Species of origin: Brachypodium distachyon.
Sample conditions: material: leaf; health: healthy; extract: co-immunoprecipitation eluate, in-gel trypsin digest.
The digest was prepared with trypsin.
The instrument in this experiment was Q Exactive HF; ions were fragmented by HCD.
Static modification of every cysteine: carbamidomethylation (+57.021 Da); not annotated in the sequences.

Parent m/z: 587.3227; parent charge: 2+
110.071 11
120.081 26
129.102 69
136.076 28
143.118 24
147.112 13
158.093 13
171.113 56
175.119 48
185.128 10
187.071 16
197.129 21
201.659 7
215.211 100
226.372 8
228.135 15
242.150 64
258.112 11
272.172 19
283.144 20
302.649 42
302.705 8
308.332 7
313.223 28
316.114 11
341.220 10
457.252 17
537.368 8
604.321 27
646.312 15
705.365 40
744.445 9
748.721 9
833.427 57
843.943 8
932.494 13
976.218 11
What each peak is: 175.119 (y1 +R), 272.172 (y2 +P), 457.252 (y4 +GQ), 604.321 (y5 +F), 705.365 (y6 +T), 833.427 (y7 +Q), 932.494 (y8 +V), 171.113 (b2 +IG), 242.150 (b3 +A), 341.220 (b4 +V), 158.093 (y1-NH3), 143.118 (a2), 313.223 (a4), 228.135 (int. VQ), 120.081 (imm(F))
Assignment: IGAVQTFGQPR
P(correct): 99%
Molecular formula: C52H84N16O15
Theoretical neutral mass: 1172.6302 Da
Organism: Brachypodium distachyon